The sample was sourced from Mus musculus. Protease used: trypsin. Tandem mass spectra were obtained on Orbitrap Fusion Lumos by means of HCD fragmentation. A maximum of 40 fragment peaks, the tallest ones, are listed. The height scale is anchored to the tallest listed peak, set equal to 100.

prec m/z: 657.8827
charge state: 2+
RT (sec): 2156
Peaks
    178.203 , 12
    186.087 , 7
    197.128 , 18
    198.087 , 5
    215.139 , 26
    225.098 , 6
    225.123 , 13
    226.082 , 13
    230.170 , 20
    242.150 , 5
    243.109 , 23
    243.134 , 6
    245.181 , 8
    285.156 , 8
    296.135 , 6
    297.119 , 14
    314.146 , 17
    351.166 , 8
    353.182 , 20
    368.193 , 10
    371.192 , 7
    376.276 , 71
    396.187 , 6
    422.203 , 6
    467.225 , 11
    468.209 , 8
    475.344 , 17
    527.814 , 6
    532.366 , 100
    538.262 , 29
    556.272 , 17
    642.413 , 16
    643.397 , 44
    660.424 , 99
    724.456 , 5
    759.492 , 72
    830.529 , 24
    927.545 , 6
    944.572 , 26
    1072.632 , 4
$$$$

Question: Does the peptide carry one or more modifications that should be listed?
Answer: Yes; a TMT 6/10/11-plex tag on K10.

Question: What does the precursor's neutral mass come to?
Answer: In daltons, 1313.751, from (m/z − 1.00728) × 2.

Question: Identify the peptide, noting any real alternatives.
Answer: EIQNAVQGVK[TMT6plex] (confidence 99%)

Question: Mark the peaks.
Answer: [(532.366, "y3"), (660.424, "y4"), (759.492, "y5"), (376.276, "y1"), (643.397, "y4-NH3"), (538.262, "b5-H2O"), (944.572, "y7"), (215.139, "a2"), (830.529, "y6"), (243.109, "int(QN)"), (230.170, "tag ion"), (353.182, "b3-H2O"), (475.344, "y2"), (314.146, "int(QNA)"), (556.272, "b5"), (642.413, "y4-H2O"), (225.123, "b2-H2O"), (467.225, "b4-H2O"), (285.156, "int(NAV)"), (468.209, "b4-NH3"), (186.087, "int(NA)"), (371.192, "b3"), (927.545, "y7-NH3"), (243.134, "b2"), (242.150, "int(IQ)"), (1072.632, "y8")]

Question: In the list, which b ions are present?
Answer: b2, b3 and b5.

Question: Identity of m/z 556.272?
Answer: The ion at m/z 556.272 is b5, corresponding to the first 5 residues (EIQNA), charge 1+.

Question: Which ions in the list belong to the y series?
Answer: y1, y2, y3, y4, y5, y6, y7 and y8.

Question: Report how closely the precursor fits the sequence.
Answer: Against the calculated m/z of 657.8826, the error is +0.2 ppm.